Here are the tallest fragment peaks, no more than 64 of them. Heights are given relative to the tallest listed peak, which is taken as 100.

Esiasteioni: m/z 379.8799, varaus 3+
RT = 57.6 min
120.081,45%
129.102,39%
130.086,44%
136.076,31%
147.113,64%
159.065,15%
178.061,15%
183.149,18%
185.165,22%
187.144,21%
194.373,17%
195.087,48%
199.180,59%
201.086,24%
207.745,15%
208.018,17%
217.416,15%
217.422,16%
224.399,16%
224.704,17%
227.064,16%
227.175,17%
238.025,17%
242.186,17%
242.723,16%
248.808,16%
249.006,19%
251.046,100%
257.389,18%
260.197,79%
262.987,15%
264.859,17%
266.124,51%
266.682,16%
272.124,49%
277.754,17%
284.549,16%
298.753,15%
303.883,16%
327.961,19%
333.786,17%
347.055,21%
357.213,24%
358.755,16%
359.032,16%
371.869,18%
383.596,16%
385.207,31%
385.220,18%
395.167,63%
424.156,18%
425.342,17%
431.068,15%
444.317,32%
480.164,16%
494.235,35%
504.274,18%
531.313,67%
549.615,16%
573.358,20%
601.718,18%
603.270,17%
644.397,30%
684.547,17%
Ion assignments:
ion	m/z
y1 +K	147.113
y2 +L	260.197
y3^2+ +L	187.144
y4 +A	444.317
y5 +E	573.358
y6 +A	644.397
b2 +GH	195.087
b3 +A	266.124
b4 +E	395.167
b5 +V	494.235
y1-18	129.102
y1-17	130.086
y2-18	242.186
internal AEA	272.124
internal AEAL	385.207
Best hit: GHAEVAEALLK
Estimated confidence: 0.99
Competing matches: none
PTMs: none
Formula: C50H84N14O16
Precursor mass error: -1.0 ppm
Explained intensity: 37%
Bond coverage: 9 of 10
Measured neutral mass: 1136.618 Da

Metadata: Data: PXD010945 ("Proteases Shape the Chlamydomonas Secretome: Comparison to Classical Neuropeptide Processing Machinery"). Sampled organism(s): Chlamydomonas reinhardtii. Digestion: trypsin. Recorded on Orbitrap Fusion.